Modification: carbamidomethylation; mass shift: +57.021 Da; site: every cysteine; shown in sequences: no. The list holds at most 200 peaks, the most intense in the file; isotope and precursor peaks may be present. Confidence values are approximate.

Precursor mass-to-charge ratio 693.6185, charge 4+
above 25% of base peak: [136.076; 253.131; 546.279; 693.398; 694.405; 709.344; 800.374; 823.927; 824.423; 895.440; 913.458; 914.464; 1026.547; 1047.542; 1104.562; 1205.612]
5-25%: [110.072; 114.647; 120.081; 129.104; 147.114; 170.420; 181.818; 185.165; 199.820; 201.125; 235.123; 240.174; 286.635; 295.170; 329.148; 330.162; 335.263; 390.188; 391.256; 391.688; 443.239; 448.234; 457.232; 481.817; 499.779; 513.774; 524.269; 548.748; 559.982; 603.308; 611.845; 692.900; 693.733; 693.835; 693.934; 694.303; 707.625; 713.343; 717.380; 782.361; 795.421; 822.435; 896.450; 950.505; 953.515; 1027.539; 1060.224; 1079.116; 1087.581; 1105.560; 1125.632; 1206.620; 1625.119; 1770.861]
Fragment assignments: 253.131 y2 +PH, 390.188 y3 +H, 546.279 y5 +GV, 709.344 y6 +Y, 822.435 y7 +L, 1047.542 y9 +PQ, 524.269 y9²⁺, 1104.562 y10 +G, 1205.612 y11 +T, 603.308 y11²⁺, 795.421 y15²⁺, 823.927 y16²⁺ +G, 713.343 b7, 800.374 b8 +S, 913.458 b9 +L, 457.232 b9²⁺, 1026.547 b10 +I, 513.774 b10²⁺, 782.361 b8-H2O, 391.688 b8-H2O²⁺, 895.440 b9-H2O, 448.234 b9-H2O²⁺, 201.125 int. SL, 329.148 int. GGVD, 110.072 H immonium, 136.076 Y immonium, 824.423 y16²⁺ M+1, 896.450 b9-H2O M+1, 914.464 b9 M+1, 1105.560 y10 M+1, 1206.620 y11 M+1
Match: YQGHVGASLIVGGVDLTGPQLYGVHPH (prob. 99%)
Calculated mass: 2770.4191 Da; Precursor error: +9.3 ppm; Intensity explained: 66%; Observed mass: 2770.445 Da; Order taken from the database: Y1-A7, G13-L16, P19-Q20, G23-V24, P26-H27

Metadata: The biological material was derived from Homo sapiens. Fragment ions were generated by HCD.